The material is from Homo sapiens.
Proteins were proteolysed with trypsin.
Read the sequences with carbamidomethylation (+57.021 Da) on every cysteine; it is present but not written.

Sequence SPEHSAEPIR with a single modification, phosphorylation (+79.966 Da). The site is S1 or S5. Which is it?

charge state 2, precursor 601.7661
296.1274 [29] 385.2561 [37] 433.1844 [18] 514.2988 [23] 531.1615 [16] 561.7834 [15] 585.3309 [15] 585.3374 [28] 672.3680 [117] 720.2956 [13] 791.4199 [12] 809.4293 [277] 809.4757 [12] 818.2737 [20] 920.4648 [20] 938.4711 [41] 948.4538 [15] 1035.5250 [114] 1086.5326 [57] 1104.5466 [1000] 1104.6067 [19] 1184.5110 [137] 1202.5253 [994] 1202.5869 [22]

Modification at S1 explains y6 at 672.3680, y7 at 809.4293 and y9 at 1035.5250; modification at S5 does not. site: S1 | peptide: S(+79.97)PEHSAEPIR.

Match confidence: secure, 99%
Assigned peaks:
  385.2561 y3
  514.2988 y4
  585.3374 y5
  672.3680 y6
  809.4293 y7
  938.4711 y8
  1035.5250 y9
  531.1615 b4
  818.2737 b7
  791.4199 y7-18
  920.4648 y8-18
  296.1274 b3-98
  433.1844 b4-98
  720.2956 b7-98
  1202.5253 parent